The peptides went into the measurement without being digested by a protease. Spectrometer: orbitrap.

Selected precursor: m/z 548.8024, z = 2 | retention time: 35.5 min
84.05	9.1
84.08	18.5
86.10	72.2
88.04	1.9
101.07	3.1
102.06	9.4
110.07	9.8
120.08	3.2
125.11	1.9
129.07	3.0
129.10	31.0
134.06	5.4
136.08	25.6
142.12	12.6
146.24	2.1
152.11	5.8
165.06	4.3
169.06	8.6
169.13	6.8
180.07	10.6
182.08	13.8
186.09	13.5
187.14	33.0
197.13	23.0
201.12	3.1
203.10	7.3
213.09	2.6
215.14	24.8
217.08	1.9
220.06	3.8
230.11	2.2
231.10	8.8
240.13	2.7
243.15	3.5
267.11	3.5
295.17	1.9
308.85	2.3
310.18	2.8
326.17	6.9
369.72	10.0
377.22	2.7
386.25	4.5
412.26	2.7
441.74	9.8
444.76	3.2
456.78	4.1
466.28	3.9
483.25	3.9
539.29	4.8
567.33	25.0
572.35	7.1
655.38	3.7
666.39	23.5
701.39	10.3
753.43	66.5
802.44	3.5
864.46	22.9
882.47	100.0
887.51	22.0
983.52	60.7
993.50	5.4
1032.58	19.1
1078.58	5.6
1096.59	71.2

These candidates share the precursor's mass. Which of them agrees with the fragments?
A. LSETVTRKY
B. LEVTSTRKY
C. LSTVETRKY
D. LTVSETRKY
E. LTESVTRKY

E, namely LTESVTRKY.

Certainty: secure
Marked peaks: 84.05 imm E-H2O | 84.08 imm K-NH3 | 86.10 imm L/I | 102.06 imm E | 136.08 imm Y | 182.08 y1 | 187.14 a2 | 197.13 b2-H2O | 201.12 VT internal | 203.10 TE-CO internal | 213.09 TE-H2O internal | 215.14 b2 | 217.08 ES internal | 231.10 TE internal | 310.18 y2 | 326.17 b3-H2O | 377.22 y6++ | 386.25 TRK internal | 441.74 y7++ | 466.28 y3 | 483.25 y8-H2O++ | 567.33 y4 | 666.39 y5 | 753.43 y6 | 864.46 y7-H2O | 882.47 y7 | 983.52 y8